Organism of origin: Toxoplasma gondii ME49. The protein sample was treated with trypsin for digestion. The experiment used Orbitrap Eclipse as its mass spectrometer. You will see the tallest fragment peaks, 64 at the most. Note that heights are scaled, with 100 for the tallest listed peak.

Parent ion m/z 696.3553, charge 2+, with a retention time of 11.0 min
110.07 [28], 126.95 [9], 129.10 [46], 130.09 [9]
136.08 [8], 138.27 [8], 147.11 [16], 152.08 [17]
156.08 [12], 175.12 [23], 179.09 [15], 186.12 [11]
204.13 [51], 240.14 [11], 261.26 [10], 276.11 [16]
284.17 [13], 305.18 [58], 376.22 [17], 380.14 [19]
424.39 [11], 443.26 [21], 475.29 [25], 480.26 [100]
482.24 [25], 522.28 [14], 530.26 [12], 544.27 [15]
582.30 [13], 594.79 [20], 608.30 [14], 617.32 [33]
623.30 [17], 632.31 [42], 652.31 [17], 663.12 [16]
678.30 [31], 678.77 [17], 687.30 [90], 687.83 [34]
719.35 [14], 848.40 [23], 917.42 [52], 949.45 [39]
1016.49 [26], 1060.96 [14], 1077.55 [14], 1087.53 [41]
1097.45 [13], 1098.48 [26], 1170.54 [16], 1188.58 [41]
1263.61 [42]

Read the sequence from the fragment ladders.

The precursor sits at m/z 696.3553 with charge 2+, so the neutral mass is 1390.696 Da.

Reading the y ions from the C-terminus, with water plus a proton (19.018) as the start:
y1 147.11: +128.09 = K
y2 204.13: +57.02 = G
y3 305.18: +101.05 = T
y4 376.22: +71.04 = A
y5 475.29: +99.07 = V
y7 719.35: +244.06 = a mass that would fit D + E
y8 848.40: +129.05 = E
y9 949.45: +101.05 = T
y10 1077.55: +128.10 = K
y(n) 1263.61: +186.06 = a mass that would fit W, or A + D, or E + G
Delta mass, final y ion to intact peptide (MH+): 128.09 = K

b series from the N-terminal end, starting value H+ (1.007):
b2 186.12: +185.11 = a mass that would fit G + K
b4 443.26: +257.14 = a mass that would fit E + K, or R + T
b(n) 917.42: +474.16 = an unread stretch
b(n) 1016.49: +99.07 = V
b(n) 1087.53: +71.04 = A
b(n) 1188.58: +101.05 = T
Subtract the last b ion from the whole peptide (MH+, less water): 185.11 = a mass that would fit G + K

Given the precursor mass, the b ion at 186.12 and the y ion at 1263.61 break bonds that are 57.02 apart: G
Given the precursor mass, the b ion at 186.12 and the y ion at 1077.55 break bonds that are 129.04 apart: E

These steps get as far as KGEKTE<gap 244.06>VATGK, leaving the gaps open.

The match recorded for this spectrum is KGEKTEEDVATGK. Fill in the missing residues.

The gap of 244.06 is ED, calculated 244.070.
Peptide mass: 1390.694 Da (calculated).

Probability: 0.99
Peak identities: 129.10 is y1-H2O | 130.09 is y1-NH3 | 147.11 is y1 | 186.12 is b2 | 204.13 is y2 | 305.18 is y3 | 376.22 is y4 | 443.26 is b4 | 475.29 is y5 | 530.26 is y10-H2O++ | 544.27 is b10++ | 594.79 is b11++ | 623.30 is b12++ | 632.31 is y12++ | 687.83 is parent-NH3++ | 719.35 is y7 | 848.40 is y8 | 917.42 is b8 | 949.45 is y9 | 1016.49 is b9 | 1077.55 is y10 | 1087.53 is b10 | 1188.58 is b11 | 1263.61 is y12